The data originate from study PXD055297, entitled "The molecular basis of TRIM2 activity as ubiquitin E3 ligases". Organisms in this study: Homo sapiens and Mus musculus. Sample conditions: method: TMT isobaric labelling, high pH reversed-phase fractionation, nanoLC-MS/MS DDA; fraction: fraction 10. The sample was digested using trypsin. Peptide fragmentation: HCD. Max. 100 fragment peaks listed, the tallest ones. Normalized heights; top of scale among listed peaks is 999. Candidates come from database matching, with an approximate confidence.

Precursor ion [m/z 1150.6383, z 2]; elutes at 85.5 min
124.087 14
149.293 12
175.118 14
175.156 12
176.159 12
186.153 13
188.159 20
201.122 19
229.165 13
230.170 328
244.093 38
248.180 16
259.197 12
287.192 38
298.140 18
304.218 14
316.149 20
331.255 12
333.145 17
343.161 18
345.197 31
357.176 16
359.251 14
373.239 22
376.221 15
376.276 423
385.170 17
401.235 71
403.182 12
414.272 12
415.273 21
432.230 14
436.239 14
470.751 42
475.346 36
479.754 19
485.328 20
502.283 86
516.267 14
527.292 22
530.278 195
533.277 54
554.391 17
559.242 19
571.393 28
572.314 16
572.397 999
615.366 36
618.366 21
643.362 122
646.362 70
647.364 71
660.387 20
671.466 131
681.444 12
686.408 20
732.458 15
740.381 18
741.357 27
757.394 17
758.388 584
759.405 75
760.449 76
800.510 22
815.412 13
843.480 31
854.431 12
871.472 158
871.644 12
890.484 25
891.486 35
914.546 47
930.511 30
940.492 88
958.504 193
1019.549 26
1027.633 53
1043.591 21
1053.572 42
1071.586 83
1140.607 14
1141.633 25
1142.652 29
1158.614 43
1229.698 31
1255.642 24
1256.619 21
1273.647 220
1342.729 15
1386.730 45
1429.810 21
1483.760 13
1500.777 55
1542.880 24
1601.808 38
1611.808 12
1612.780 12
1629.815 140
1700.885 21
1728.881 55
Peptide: [TMT6plex]-GNELDLSLSDLNEVPVK[TMT6plex] (secure, 99%)
Formula: C95[13C]8H172N22[15N]2O34 | Monoisotopic mass: 2299.2677 Da | Matched intensity: 81% | Bonds covered: 16 of 16 | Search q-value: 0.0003 | Neutral mass: 2299.262 Da
Peak identities: y3 = 572.397; b5 = 758.388; y1 = 376.276; intact tag = 230.170; b10 = 1273.647; b3 = 530.278; b7 = 958.504; b6 = 871.472; b13 = 1629.815; y4 = 671.466; b4 = 643.362; b7-H2O = 940.492; a3 = 502.283; b8 = 1071.586; b2 = 401.235; b14 = 1728.881; b12 = 1500.777; y7 = 1027.633; y6 = 914.546; b11 = 1386.730; b9 = 1158.614; b8-H2O = 1053.572; int. NE = 244.093; b1 = 287.192; a4 = 615.366; y2 = 475.346; a6 = 843.480; y9 = 1229.698; a7 = 930.511; y8 = 1142.652; b5-NH3 = 741.357; precursor-H2O(2+) = 1141.633; b10-H2O = 1255.642; y5 = 800.510; a2 = 373.239; a14 = 1700.885; y11 = 1429.810; b10-NH3 = 1256.619; a8 = 1043.591; int. DLS = 316.149; int. LS = 201.122; int. DLN = 343.161; int. DLS-H2O = 298.140; b5-H2O = 740.381; int. NEL = 357.176; y1-NH3 = 359.251; b9-H2O = 1140.607; b12-NH3 = 1483.760; b13-NH3 = 1612.780; b13-H2O = 1611.808; a1 = 259.197; int. SLSD = 403.182